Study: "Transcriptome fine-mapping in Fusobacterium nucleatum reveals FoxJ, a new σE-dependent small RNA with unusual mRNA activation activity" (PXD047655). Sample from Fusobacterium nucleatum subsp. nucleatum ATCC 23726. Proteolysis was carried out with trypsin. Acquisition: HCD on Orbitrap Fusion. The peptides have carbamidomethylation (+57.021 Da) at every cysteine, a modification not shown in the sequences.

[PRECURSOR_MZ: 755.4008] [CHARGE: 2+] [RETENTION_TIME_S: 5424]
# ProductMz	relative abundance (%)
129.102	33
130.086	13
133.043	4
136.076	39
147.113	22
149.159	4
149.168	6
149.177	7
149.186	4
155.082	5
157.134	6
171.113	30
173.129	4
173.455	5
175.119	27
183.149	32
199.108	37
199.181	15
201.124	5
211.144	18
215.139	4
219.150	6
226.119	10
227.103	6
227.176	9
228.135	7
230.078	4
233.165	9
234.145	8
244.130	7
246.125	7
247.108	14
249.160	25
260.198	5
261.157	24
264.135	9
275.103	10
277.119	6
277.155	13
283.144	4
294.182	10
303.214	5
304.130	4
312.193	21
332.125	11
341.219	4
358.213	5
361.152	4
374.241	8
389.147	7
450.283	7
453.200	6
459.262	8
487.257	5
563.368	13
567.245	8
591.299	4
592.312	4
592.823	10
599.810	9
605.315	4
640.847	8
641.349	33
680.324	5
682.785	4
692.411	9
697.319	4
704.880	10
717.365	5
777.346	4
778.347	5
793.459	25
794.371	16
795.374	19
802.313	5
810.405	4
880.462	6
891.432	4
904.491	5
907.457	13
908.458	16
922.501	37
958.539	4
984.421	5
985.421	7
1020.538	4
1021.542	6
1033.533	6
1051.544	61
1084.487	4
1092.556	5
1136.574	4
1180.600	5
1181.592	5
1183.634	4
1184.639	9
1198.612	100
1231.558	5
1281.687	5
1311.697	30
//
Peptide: TPIFEETELFKR
Assignment confidence: 99%
Precursor error: -0.3 ppm
Bonds covered: 11 of 11
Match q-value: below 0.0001
Organism: Fusobacterium nucleatum
Measured neutral mass: 1508.787 Da
Annotation: a2 171.113 | y1 175.119 | b2 199.108 | b3-H2O 294.182 | y2 303.214 | b3 312.193 | internal PIF 358.213 | y3 450.283 | b4 459.262 | internal PIFE 487.257 | y4 563.368 | y9-NH3²⁺ 591.299 | y9²⁺ 599.810 | y5 692.411 | y11²⁺ 704.880 | y6 793.459 | y7-H2O 904.491 | y7 922.501 | y8-H2O 1033.533 | y8 1051.544 | y9-H2O 1180.600 | y9-NH3 1181.592 | y9 1198.612 | y10 1311.697